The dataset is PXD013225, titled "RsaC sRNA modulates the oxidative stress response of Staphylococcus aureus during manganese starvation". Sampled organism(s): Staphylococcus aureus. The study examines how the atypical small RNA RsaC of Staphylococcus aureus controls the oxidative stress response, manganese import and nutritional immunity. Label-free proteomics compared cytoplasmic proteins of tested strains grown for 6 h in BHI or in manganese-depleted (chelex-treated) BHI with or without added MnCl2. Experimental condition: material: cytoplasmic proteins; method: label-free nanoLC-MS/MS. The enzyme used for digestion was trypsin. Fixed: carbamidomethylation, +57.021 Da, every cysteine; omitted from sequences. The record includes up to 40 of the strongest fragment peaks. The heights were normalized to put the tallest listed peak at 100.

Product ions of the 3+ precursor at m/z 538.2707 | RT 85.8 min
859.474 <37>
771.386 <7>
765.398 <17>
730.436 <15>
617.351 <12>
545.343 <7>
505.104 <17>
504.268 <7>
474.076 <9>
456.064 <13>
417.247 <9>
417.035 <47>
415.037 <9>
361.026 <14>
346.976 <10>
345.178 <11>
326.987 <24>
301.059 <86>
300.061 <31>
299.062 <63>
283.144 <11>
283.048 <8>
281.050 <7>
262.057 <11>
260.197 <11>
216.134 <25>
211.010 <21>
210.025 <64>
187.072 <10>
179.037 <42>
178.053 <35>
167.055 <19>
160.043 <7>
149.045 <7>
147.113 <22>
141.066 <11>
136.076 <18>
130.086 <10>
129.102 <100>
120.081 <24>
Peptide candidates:
1. ADESKFDQFKGNVK (confidence 0.90)
Theoretical neutral mass: 1611.7893 Da
Error: +0.6 ppm
Intensity explained: 21%
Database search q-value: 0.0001
Source protein: UPF0337 protein SAV1625 (SAV1625, Q99TM4)
Location: 2-15
Protein's organism: Staphylococcus aureus
Stretches of unproven order: E3-F9, G11-V13
Matched peaks: Imm-F at 120.081 | y1-H2O at 129.102 | y1-NH3 at 130.086 | y1 at 147.113 | b2 at 187.072 | y4 at 417.247 | y5 at 545.343 | y13 2+ at 771.386